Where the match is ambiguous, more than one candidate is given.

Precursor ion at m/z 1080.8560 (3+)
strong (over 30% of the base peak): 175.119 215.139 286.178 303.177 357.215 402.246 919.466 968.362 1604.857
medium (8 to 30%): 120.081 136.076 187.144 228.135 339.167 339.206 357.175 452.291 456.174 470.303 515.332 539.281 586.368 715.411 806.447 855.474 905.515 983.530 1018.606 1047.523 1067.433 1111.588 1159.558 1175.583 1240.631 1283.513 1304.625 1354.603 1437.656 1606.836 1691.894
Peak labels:
175.12: y1
303.18: y2
402.25: y3
515.33: y4
586.37: y5
715.41: y6
919.47: y8
1047.52: y9
1175.58: y10
1304.63: y11
215.14: b2
286.18: b3
357.22: b4
470.30: b5
1159.56: b11
1437.66: b13
855.47: y8-CH4SO
983.53: y9-CH4SO
1111.59: y10-CH4SO
1240.63: y11-CH4SO
339.21: b4-H2O
452.29: b5-H2O
187.14: a2
228.14: internal VQ
456.17: internal PDQD
120.08: Imm-F
136.08: Imm-Y
Interpretation: TLAALPDQDSFYDVTDALEQQGM[+15.9949]EALVQR (confident)
Formula: C139H218N36O51S | Precursor error: +5.2 ppm | Matched intensity: 69% | Observed mass: 3239.546 Da | Order taken from the database: T1-L2, P6-F11, Y12-D13, V14-L18, G22-M23
Likely co-fragmented peptide: EINLSPDSTSVIVSGLMVATK [z=2] - b3 357.18, y8 806.45, y9 905.52, y16 1604.86, y17 1691.89

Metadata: The sample: strain: H9c2. Protein digestion was performed with trypsin. Fragmentation type: HCD.